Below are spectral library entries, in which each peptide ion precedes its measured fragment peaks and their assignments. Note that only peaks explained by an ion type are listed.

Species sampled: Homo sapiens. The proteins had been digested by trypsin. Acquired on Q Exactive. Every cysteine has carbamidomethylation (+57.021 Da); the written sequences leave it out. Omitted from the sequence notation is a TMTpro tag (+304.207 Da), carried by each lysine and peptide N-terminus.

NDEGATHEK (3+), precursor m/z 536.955
{305.216, 11} (cleaved tag)
{419.258, 6} (b1)
{451.320, 72} (y1)
{534.285, 35} (b2)
{562.351, 7} (y2-18)
{580.362, 100} (y2)
{663.327, 27} (b3)
{717.420, 29} (y3)
{720.349, 24} (b4)
{763.392, 12} (a5)
{791.385, 57} (b5)
{818.470, 14} (y4)
{874.422, 35} (b6-18)
{892.432, 67} (b6)
Chance of being right: 99%

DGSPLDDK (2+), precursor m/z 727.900
{305.214, 25} (cleaved tag)
{420.240, 37} (b1)
{451.319, 100} (y1)
{564.292, 39} (b3)
{566.341, 44} (y2)
{889.456, 55} (b6)
{891.509, 77} (y5)
{1004.481, 38} (b7)
{1035.562, 48} (y7)
Chance of being right: 95%